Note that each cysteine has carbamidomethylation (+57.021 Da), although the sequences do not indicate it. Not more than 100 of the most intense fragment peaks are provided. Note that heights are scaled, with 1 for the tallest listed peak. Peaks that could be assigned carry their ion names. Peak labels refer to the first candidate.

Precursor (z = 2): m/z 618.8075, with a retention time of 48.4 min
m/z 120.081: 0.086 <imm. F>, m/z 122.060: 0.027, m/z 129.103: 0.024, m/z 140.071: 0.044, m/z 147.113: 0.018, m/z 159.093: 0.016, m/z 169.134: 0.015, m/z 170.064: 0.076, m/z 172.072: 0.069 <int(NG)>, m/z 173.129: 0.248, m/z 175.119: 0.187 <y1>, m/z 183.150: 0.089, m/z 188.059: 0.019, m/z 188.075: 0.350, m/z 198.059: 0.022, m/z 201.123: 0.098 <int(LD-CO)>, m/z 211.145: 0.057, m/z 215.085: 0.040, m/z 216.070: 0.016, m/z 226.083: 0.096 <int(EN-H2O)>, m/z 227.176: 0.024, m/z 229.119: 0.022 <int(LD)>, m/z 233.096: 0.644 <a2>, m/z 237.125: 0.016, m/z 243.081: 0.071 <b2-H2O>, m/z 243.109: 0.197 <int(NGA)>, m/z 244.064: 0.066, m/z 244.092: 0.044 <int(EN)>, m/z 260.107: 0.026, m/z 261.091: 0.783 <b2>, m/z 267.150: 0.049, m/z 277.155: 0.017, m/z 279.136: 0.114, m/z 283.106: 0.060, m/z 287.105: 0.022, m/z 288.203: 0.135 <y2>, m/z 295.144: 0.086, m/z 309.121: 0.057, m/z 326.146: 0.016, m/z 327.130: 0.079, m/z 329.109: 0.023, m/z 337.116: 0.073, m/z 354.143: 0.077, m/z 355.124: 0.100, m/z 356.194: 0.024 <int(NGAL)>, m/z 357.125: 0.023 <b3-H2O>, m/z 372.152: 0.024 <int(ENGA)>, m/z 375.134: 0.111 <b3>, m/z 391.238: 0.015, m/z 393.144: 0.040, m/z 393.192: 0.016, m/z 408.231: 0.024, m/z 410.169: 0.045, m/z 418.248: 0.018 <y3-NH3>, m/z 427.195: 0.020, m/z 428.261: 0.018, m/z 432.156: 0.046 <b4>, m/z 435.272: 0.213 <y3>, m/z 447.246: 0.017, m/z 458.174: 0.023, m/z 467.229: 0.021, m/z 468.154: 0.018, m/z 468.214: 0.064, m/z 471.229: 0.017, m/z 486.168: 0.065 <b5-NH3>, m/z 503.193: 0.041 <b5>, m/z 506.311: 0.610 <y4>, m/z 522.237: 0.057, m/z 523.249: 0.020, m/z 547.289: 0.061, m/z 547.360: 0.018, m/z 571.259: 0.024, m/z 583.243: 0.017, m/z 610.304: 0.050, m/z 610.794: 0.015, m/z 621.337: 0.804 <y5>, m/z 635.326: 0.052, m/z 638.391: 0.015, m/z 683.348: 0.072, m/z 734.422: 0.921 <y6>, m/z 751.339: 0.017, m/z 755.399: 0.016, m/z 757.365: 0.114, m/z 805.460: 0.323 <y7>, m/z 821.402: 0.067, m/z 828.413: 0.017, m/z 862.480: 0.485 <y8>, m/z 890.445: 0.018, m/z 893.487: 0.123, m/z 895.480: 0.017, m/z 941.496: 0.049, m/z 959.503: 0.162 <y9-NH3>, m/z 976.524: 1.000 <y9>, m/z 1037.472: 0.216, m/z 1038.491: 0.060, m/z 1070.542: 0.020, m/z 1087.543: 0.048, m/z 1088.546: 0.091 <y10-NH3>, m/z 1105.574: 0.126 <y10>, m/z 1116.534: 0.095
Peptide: MENGALDAFLR
Match probability: 0.99
PTMs: none
Molecular formula: C53H85N15O17S
Matched intensity: 68%
Cleavages seen: 10 of 10
Neutral mass: 1235.600 Da

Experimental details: Sample species: Homo sapiens. The fragmentation method was HCD.